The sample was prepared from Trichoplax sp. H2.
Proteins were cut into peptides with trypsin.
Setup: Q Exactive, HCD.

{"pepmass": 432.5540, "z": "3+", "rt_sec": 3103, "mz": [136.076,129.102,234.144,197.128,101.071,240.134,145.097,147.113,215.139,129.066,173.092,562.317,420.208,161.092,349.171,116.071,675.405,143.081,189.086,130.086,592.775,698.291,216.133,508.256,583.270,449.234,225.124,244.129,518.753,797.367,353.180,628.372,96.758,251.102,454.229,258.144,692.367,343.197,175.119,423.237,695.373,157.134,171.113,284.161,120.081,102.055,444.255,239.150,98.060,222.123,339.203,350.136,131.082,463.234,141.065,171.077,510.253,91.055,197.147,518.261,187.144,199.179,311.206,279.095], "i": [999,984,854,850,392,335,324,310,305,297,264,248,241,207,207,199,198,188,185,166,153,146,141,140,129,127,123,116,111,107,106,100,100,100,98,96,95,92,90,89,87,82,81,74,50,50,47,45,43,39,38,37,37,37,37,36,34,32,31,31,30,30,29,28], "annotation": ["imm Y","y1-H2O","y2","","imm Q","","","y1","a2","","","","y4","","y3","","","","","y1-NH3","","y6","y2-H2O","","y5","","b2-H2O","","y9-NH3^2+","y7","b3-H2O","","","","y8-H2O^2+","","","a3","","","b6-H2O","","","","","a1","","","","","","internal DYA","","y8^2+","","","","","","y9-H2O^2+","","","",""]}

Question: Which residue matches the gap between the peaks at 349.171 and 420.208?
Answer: Here the gap is 71.037, a match for alanine (A) with its residue mass of 71.037.

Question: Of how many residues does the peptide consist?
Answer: Residue count: 11.

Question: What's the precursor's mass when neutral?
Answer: 1294.640 Da [(m/z − 1.00728) × 3].

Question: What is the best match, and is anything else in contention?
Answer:
* EIQKVDYADSK | 0.99